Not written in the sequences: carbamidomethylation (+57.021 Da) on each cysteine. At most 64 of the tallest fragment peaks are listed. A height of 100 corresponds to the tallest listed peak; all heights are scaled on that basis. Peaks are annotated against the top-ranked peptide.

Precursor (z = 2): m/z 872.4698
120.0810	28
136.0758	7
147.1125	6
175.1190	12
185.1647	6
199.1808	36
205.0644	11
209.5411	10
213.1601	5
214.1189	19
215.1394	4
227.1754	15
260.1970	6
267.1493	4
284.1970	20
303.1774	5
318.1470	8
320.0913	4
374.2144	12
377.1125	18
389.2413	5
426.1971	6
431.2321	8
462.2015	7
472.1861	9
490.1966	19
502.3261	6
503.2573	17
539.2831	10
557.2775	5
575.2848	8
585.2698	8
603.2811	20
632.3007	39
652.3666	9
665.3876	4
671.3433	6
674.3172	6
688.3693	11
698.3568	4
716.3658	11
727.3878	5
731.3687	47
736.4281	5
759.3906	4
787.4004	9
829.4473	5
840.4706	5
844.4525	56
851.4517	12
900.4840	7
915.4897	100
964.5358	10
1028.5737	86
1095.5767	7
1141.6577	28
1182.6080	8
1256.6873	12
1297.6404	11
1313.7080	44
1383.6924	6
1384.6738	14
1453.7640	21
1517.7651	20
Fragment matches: 175.12: y1, 185.16: int LV-CO, 199.18: a2, 205.06: int GM[+15.9949], 213.16: int LV, 227.18: b2, 284.20: b3, 303.18: y2, 318.15: int LGM[+15.9949], 320.09: int M[+15.9949]GD, 374.21: y3, 377.11: int GM[+15.9949]GD, 431.23: b4, 503.26: y4, 539.28: b6-CH4SO, 575.28: a6, 585.27: b6-H2O, 603.28: b6, 632.30: y5, 652.37: b7-CH4SO, 688.37: a7, 698.36: b7-H2O, 716.37: b7, 727.39: y14-CH4SO(2+), 731.37: y6, 759.39: y14(2+), 829.45: b8, 840.47: parent-CH4SO(2+), 844.45: y7, 900.48: b9, 915.49: y8, 1028.57: y9, 1141.66: y10, 1256.69: y11, 1313.71: y12, 1453.76: y14-CH4SO, 1517.77: y14
Proposed sequence: ILGM[+15.9949]GDILALVEEAQR (0.99)
Elemental formula: C75H130N20O25S
Calculated monoisotopic mass: 1742.9237 Da
Error: +0.8 ppm
Share of listed intensity explained: 76%
Backbone bonds with an ion: 14 of 15
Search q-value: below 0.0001
Protein match: Signal recognition particle protein (ffh, Q0K6Q5)
Protein positions: 302-317
Protein's organism: Cupriavidus necator
Precursor neutral mass: 1742.925 Da
Order taken from the database: none

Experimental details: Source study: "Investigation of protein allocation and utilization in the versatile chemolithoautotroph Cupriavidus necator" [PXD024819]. Biological source: Cupriavidus necator H16. Conditions of this sample: strain: H16 (DSM 428); genome: GCA_000009285.2; material: whole cells; setting: chemostat steady state; medium: minimal medium, ammonium limitation (fructose carbon source); dilution rate: 0.25 per hour. Proteins were cut into peptides with trypsin. Data were collected with HCD fragmentation on Q Exactive HF.